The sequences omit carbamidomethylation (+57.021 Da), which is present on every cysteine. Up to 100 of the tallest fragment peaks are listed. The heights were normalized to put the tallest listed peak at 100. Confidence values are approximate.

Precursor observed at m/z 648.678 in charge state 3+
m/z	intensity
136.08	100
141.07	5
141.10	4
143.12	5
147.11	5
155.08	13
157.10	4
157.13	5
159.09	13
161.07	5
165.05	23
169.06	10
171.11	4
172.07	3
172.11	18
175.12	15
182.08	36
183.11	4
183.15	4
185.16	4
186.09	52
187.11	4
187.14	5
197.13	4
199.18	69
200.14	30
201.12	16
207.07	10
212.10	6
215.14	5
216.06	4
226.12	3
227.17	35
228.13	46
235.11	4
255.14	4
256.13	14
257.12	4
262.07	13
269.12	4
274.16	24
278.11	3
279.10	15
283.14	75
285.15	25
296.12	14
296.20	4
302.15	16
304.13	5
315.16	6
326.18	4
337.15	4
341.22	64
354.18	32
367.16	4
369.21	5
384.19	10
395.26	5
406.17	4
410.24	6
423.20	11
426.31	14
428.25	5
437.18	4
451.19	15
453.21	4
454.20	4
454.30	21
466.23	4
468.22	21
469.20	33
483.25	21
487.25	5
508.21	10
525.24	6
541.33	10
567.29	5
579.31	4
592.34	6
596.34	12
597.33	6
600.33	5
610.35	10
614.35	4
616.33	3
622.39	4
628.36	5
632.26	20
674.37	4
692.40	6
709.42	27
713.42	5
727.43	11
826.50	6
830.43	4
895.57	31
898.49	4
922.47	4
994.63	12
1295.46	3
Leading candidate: IINISSVVGQIGNPGQANY, probability 99%
Elemental formula: C85H138N24O28
Matched intensity: 48%
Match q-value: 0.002
Protein: 3-oxoacyl-[acyl-carrier-protein] reductase (FABG, B7G1R8)
Residues: 140-158
Organism: Phaeodactylum tricornutum
Order not shown by the fragments: G9-Q16
What each peak is:
| m/z | ion |
|---|---|
| 136.08 | Imm-Y |
| 283.14 | internal PGQ |
| 199.18 | a2 |
| 341.22 | b3 |
| 182.08 | y1 |
| 227.17 | b2 |
| 354.18 | internal PGQA |
| 709.42 | b7-H2O |
| 285.15 | internal VGQ |
| 468.22 | internal PGQAN |
| 454.30 | b4 |
| 632.26 | y6-NH3 |
| 279.10 | y2-NH3 |
| 426.31 | a4 |
| 296.12 | y2 |
| 727.43 | b7 |
| 541.33 | b5 |
| 610.35 | b6-H2O |
| 826.50 | b8 |
| 315.16 | internal NIS |
| 428.25 | internal INIS |
| 628.36 | b6 |
| 257.12 | internal GQA |
| 269.12 | internal GNP |
| 367.16 | y3 |
| 278.11 | y2-H2O |

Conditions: The specimen is from Phaeodactylum tricornutum. Experimental condition: material: cells. Proteolytic enzyme: trypsin. The peptides were measured on Q Exactive Plus.